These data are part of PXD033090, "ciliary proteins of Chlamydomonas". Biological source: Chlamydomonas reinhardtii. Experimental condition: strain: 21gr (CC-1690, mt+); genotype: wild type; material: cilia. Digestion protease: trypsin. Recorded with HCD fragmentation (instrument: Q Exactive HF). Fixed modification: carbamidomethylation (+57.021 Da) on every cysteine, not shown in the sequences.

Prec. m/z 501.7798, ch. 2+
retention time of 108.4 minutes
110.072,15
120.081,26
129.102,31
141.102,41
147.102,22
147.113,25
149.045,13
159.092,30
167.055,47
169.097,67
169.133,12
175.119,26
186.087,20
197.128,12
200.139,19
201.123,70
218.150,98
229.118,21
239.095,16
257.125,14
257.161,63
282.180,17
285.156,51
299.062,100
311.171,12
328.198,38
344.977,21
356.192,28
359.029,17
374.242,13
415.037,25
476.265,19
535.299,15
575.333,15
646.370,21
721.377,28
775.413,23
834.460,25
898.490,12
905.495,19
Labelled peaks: 175.119 y1 +R | 535.299 y4 +VFN | 721.377 y5 +W | 834.460 y6 +L | 905.495 y7 +A | 169.097 b2 +PA | 282.180 b3 +L | 141.102 a2 | 120.081 imm. F | 159.092 imm. W
Sequence: PALWVFNR (near certain)
Calculated mass: 1001.5447 Da | Precursor error: +0.4 ppm | Matched intensity: 25% | Neutral mass: 1001.545 Da | Order not shown by the fragments: V5-N7